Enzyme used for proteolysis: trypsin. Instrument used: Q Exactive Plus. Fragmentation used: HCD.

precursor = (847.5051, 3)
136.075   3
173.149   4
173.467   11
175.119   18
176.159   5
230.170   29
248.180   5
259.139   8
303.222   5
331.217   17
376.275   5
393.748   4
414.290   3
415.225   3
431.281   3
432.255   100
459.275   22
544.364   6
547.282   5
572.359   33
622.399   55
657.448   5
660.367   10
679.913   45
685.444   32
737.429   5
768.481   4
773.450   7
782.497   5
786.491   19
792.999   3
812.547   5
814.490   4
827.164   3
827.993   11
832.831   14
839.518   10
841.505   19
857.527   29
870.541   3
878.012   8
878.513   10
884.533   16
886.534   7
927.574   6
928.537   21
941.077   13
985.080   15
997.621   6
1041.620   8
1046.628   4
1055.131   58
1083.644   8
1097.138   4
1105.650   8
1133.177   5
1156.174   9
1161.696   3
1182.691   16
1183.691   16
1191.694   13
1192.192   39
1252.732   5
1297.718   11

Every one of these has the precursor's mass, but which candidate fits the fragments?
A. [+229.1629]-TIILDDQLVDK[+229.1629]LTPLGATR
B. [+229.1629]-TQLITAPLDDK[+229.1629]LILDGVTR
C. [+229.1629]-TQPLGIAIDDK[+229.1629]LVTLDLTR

Answer B: [+229.1629]-TQLITAPLDDK[+229.1629]LILDGVTR. The b and y ion matches total 6 for A, 30 for B and 8 for C.

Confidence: 99%
Peak labels:
175.119 → y1
230.170 → cleaved tag
259.139 → y2-NH3
303.222 → a1
331.217 → b1
415.225 → y4-NH3
431.281 → a2
432.255 → y4
459.275 → b2
544.364 → a3
547.282 → y5
572.359 → b3
622.399 → y9++
657.448 → a4
660.367 → y6
679.913 → y10++
685.444 → b4
737.429 → y11++
768.481 → b5-H2O
773.450 → y7
786.491 → b5
827.993 → b11++
839.518 → b6-H2O
841.505 → prec-H2O+++
857.527 → b6
878.012 → y14++
878.513 → y14++ isotope
884.533 → b12++
886.534 → y8
928.537 → y15++
941.077 → b13++
985.080 → y16++
997.621 → b14++
1041.620 → y17++
1055.131 → b15++
1083.644 → b16++
1097.138 → y18-NH3++
1105.650 → y18++
1133.177 → b17++
1182.691 → b9
1183.691 → b18++
1297.718 → b10